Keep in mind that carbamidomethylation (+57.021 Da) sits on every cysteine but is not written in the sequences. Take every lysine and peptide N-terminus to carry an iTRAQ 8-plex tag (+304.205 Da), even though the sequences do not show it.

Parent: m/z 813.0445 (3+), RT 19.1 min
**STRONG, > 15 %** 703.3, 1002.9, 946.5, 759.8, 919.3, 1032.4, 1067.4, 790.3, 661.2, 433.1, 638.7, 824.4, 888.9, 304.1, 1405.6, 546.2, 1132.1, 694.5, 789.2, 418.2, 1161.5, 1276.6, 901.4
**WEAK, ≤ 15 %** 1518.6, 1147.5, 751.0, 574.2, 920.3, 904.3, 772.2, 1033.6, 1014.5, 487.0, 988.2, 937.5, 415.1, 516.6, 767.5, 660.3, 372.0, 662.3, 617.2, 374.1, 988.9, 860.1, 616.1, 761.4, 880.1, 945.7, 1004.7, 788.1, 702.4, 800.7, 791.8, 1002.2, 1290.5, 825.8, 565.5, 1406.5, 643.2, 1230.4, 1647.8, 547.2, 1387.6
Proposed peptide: IQNEDQDEELEEDLEER
Confidence: 0.99
Also possible: n/a
Elemental formula: C92[13C]7H157N26[15N]O44
Theoretical neutral mass: 2436.1083 Da
Precursor mass error: +1.4 ppm
Bonds covered: 13 of 16
From protein: Nucleosome assembly protein (NAP1, P25293)
Protein positions: 321-337
Taxon: Saccharomyces cerevisiae
Order not fixed by the main ion series: Q2-N3, Q6-D7, E9-L10
Ions assigned:
y2	304.1
y3-H2O	415.1
b1	418.2
y3	433.1
y4	546.2
y4 isotope	547.2
b7++	574.2
b8++	638.7
b3	660.3
y5	661.2
y5 isotope	662.3
b9-H2O++ or y11-H2O++	694.5
y11++ or b9++	703.3
b10-H2O++	751.0
b10++	759.8
a4	761.4
y12++	767.5
y6-H2O	772.2
b4	789.2
y6	790.3
b11++	824.4
b12++	888.9
y7-H2O	901.4
b5	904.3
y7	919.3
y7 isotope	920.3
b13-H2O++ or y15-H2O++	937.5
y15++ or b13++	946.5
b14++	1002.9
b6-H2O	1014.5
y8 or b6	1032.4
b15++	1067.4
b16++	1132.1
b7	1147.5
y9	1161.5
b8	1276.6
y10	1290.5
b9 or y11	1405.6
b10	1518.6
b11	1647.8

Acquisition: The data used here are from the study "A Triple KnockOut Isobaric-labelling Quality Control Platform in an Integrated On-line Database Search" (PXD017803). Sample organism: Saccharomyces cerevisiae. Yeast digests labelled with TMTpro following the SL-TMT protocol; analysed on Orbitrap Fusion/Fusion Lumos by real-time search SPS-MS3 or high-resolution MS2. Digestion was done with trypsin. Frag. method: CID. Low-resolution MS/MS; allow 0.5 m/z on fragment masses.